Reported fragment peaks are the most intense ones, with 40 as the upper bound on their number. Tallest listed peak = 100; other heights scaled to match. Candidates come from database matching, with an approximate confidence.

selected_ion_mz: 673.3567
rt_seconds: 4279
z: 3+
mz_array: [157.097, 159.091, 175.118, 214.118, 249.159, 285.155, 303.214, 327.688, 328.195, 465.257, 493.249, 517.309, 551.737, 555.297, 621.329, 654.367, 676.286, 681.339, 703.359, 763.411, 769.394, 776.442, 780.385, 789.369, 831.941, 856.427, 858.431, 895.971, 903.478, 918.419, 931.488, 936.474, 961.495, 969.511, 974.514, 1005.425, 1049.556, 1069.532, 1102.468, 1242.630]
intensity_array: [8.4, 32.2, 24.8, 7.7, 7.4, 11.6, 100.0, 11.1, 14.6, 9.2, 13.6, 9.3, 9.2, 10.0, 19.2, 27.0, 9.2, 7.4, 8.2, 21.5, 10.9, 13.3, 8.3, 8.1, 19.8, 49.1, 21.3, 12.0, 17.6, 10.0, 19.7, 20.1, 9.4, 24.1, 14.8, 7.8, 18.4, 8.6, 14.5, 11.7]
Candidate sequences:
- GVAGAHGLLC(+57.02)LLSDHVDKR - 99%
Chemical formula: C86H144N28O26S; Calculated mass: 2017.0527 Da; Precursor error: -2.2 ppm; Share of listed intensity explained: 70%; Bonds covered: 14 of 18; Organism: Homo sapiens; Order taken from the database: G1-V2, G7-L9, V16-D17
What each peak is:
157.097	b2
175.118	y1
285.155	b4
303.214	y2
327.688	y5^2
465.257	a6
493.249	b6
517.309	y4
621.329	y17^3
654.367	y5
763.411	y13^2
769.394	y6
776.442	b9
831.941	y14^2
856.427	y7
858.431	b17^2
895.971	y16^2
931.488	y17^2
936.474	b10
969.511	y8
1049.556	b11
1242.630	y10

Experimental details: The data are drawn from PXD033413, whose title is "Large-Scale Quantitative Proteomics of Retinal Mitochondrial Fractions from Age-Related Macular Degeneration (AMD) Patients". Sample: Homo sapiens. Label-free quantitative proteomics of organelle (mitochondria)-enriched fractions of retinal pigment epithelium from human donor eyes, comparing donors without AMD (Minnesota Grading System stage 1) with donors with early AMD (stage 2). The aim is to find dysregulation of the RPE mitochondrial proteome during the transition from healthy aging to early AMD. Proteins were subjected to digestion with trypsin. Mass spectrometer used: Orbitrap Fusion Lumos.